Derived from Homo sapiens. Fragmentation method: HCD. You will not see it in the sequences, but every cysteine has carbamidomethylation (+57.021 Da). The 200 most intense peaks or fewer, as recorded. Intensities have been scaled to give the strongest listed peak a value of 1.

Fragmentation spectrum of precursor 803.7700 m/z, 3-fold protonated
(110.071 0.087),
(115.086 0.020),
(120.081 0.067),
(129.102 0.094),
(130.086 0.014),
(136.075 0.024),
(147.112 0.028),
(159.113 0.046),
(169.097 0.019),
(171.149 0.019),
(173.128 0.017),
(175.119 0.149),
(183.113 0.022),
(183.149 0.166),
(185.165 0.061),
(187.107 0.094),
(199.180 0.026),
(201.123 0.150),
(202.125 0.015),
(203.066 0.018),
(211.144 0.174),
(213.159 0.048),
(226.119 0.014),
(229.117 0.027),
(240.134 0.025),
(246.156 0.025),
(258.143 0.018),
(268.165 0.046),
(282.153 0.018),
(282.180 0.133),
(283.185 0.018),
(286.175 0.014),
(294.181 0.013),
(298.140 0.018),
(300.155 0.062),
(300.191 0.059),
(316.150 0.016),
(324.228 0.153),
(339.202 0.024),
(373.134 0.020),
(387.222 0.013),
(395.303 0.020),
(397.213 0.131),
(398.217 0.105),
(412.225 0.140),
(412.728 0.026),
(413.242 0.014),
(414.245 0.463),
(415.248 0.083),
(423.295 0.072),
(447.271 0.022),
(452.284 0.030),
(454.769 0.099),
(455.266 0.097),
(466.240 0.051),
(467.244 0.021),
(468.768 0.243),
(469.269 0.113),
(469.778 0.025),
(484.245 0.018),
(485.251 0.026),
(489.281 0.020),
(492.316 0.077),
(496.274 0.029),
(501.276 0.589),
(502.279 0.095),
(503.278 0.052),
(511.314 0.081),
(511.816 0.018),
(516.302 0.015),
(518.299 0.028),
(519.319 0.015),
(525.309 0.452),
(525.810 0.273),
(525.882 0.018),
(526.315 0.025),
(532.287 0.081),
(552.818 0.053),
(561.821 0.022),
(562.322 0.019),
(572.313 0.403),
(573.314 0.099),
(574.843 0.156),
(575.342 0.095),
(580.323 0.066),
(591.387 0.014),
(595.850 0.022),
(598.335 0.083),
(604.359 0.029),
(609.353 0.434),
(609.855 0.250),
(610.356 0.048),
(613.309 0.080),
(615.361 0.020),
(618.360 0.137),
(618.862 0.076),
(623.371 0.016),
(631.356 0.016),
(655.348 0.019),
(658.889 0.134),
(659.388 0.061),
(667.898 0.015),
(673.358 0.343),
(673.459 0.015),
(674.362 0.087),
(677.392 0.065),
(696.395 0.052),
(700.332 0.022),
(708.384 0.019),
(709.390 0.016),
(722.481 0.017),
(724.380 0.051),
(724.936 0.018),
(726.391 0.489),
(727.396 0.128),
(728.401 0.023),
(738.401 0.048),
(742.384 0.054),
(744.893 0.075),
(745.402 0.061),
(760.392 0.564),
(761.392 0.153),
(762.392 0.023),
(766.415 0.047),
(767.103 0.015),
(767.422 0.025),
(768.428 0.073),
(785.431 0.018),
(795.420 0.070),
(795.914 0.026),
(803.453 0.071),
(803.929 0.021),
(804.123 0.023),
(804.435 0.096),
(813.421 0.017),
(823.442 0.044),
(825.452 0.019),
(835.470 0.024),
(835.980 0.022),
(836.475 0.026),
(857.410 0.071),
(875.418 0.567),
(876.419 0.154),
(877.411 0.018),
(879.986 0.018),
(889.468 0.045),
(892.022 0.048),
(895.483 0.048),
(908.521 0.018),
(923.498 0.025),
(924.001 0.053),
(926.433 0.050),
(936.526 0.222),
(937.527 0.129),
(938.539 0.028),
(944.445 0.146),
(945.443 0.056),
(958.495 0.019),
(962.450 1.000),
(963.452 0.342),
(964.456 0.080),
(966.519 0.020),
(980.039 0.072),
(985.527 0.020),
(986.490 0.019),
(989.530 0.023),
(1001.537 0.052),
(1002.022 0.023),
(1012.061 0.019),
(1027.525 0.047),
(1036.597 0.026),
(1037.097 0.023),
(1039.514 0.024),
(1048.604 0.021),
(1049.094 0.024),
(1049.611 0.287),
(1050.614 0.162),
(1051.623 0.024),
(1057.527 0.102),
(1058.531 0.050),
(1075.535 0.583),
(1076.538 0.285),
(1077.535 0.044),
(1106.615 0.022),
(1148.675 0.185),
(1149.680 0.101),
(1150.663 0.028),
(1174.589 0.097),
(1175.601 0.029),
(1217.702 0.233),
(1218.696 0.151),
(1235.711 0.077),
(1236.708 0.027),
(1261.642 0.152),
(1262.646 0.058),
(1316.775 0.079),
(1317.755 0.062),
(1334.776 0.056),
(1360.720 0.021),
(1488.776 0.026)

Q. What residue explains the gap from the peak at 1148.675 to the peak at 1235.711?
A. The separation is 87.036, consistent with serine (S) at residue mass 87.032.

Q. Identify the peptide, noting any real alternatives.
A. LFHSLQPLLVSVLSDSTASPAAR (0.99)

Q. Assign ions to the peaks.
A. 110.07 -> imm(H), 120.08 -> imm(F), 159.11 -> VS-CO internal, 169.10 -> PA internal, 173.13 -> SL-CO internal, 175.12 -> y1, 183.11 -> SL-H2O internal, 183.15 -> PL-CO internal, 185.17 -> LV-CO internal, 187.11 -> VS internal, 201.12 -> SL internal, 202.13 -> SL internal 13C, 203.07 -> SD internal, 211.14 -> PL internal, 213.16 -> LV internal, 226.12 -> QP internal, 240.13 -> PAA internal, 246.16 -> y2, 268.17 -> VSV-H2O internal, 282.18 -> LVS-H2O internal, 283.19 -> LVS-H2O internal 13C, 286.18 -> VSV internal, 298.14 -> LSD-H2O internal, 300.19 -> LVS internal, 316.15 -> LSD internal, 324.23 -> PLL internal, 339.20 -> LQP internal, 387.22 -> SVLS internal, 412.23 -> b7++, 412.73 -> b7++ 13C, 414.25 -> y4, 415.25 -> y4 13C, 423.30 -> PLLV internal, 452.28 -> LQPL internal, 466.24 -> HSLQ internal, 467.24 -> HSLQ internal 13C, 468.77 -> b8++, 469.27 -> b8++ 13C, 484.25 -> y5-NH3, 485.25 -> b4, 501.28 -> y5, 502.28 -> y5 13C, 503.28 -> y5 13C2, 516.30 -> b9-H2O++, 525.31 -> b9++, 525.81 -> b9++ 13C, 526.32 -> b9++ 13C2, 572.31 -> y6, 573.31 -> y6 13C, 574.84 -> b10++, 575.34 -> b10++ 13C, 580.32 -> b5-H2O, 598.34 -> b5, 609.35 -> b11-H2O++, 609.86 -> b11-H2O++ 13C, 610.36 -> b11-H2O++ 13C2, 618.36 -> b11++, 618.86 -> b11++ 13C, 655.35 -> y7-H2O, 658.89 -> b12-H2O++, 659.39 -> b12-H2O++ 13C, 667.90 -> b12++, 673.36 -> y7, 674.36 -> y7 13C, 708.38 -> b6-H2O, 709.39 -> b6-H2O 13C, 726.39 -> b6, 727.40 -> b6 13C, 728.40 -> b6 13C2, 742.38 -> y8-H2O, 760.39 -> y8, 761.39 -> y8 13C, 762.39 -> y8 13C2, 785.43 -> y16-NH3++, 823.44 -> b7, 857.41 -> y9-H2O, 875.42 -> y9, 876.42 -> y9 13C, 936.53 -> b8, 937.53 -> b8 13C, 944.45 -> y10-H2O, 945.44 -> y10-H2O 13C, 962.45 -> y10, 963.45 -> y10 13C, 964.46 -> y10 13C2, 989.53 -> b19-H2O++, 1049.61 -> b9, 1050.61 -> b9 13C, 1051.62 -> b9 13C2, 1057.53 -> y11-H2O, 1058.53 -> y11-H2O 13C, 1075.54 -> y11, 1076.54 -> y11 13C, 1077.54 -> y11 13C2, 1148.68 -> b10, 1149.68 -> b10 13C, 1217.70 -> b11-H2O, 1218.70 -> b11-H2O 13C, 1235.71 -> b11, 1236.71 -> b11 13C, 1261.64 -> y13, 1262.65 -> y13 13C, 1316.78 -> b12-H2O, 1317.76 -> b12-NH3, 1334.78 -> b12

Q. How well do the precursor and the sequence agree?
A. Theoretical m/z 803.7761; mass error -7.5 ppm.

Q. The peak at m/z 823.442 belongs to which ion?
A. Assignment for m/z 823.442: b7, i.e. the first 7 residues (LFHSLQP), charge 1+.

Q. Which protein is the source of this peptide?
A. Interferon-related developmental regulator 2 (IFRD2, Q12894), residues 158 to 180.

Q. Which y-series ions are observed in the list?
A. y1, y2, y4, y5, y6, y7, y8, y9, y10, y11 and y13.